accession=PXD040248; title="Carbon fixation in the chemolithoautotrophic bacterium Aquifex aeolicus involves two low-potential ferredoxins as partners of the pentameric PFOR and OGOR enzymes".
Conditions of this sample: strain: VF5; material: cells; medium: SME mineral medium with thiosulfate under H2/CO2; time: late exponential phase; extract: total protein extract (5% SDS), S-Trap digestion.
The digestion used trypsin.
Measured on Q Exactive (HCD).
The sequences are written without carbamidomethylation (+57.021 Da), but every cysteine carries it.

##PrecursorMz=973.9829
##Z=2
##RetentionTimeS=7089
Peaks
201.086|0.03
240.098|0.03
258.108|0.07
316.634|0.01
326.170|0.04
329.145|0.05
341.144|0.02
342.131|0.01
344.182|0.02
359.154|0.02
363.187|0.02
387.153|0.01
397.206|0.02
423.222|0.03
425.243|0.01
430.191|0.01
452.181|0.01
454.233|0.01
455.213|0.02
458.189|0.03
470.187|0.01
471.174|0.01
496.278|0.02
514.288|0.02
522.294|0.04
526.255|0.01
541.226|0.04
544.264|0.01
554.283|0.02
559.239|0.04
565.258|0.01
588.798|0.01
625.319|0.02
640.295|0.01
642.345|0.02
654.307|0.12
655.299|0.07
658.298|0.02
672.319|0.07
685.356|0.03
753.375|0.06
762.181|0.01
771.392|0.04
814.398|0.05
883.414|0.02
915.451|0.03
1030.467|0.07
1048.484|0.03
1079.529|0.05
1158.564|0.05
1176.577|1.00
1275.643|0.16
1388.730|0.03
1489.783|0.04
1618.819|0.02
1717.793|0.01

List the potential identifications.
AEQETLVPPVEVYETDK
Estimated probability: 99%

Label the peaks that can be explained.
363.187 [y3], 655.299 [y5], 883.414 [y7], 1079.529 [y9], 1176.577 [y10], 588.798 [y10²⁺], 1275.643 [y11], 1388.730 [y12], 1489.783 [y13], 1618.819 [y14], 201.086 [b2], 329.145 [b3], 458.189 [b4], 559.239 [b5], 672.319 [b6], 771.392 [b7], 1158.564 [y10-H2O], 541.226 [b5-H2O], 654.307 [b6-H2O], 753.375 [b7-H2O], 430.191 [a4], 240.098 [int EQ-H2O], 258.108 [int EQ], 326.170 [int PVE], 341.144 [int QET-H2O], 344.182 [int ETL], 359.154 [int QET], 387.153 [int EQE], 423.222 [int PPVE], 425.243 [int PVEV], 522.294 [int PPVEV], 685.356 [int PPVEVY]